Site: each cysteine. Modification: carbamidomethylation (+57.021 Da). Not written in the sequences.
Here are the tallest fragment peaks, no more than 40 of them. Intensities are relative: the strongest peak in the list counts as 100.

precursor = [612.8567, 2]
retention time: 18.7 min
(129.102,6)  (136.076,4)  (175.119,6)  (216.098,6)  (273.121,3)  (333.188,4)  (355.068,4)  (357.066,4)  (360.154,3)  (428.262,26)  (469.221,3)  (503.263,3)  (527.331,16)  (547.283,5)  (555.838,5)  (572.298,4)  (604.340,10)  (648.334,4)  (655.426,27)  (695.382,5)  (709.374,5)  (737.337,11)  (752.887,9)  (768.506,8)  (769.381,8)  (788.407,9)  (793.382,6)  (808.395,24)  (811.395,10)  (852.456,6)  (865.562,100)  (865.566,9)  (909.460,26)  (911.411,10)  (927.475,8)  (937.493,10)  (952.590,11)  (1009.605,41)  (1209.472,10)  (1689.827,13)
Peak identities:
ion	m/z
y_1	175.119
y_4	428.262
y_5	527.331
y_6	655.426
y_7	768.506
y_8	865.562
y_9	952.590
y_10	1009.605
y_11^2	555.838
b_2	216.098
b_3	273.121
b_4	360.154
precursor-17^2	604.340
What it could be:
  NTGSPIKVPVGR | very high, 99%
Mods: none
Chemical formula: C53H93N17O16
Theoretical neutral mass: 1223.6986 Da
Intensity explained: 55%
Bond coverage: 9 of 11
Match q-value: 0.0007
Protein's organism: Chlamydomonas reinhardtii
Specificity: one end was not made by the enzyme
Residues whose order the peaks leave open: P9-G11

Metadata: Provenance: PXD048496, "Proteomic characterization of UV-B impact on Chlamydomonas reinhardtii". The sample was sourced from Chlamydomonas reinhardtii. The peptides result from digestion with trypsin. The peptides were measured on Q Exactive HF.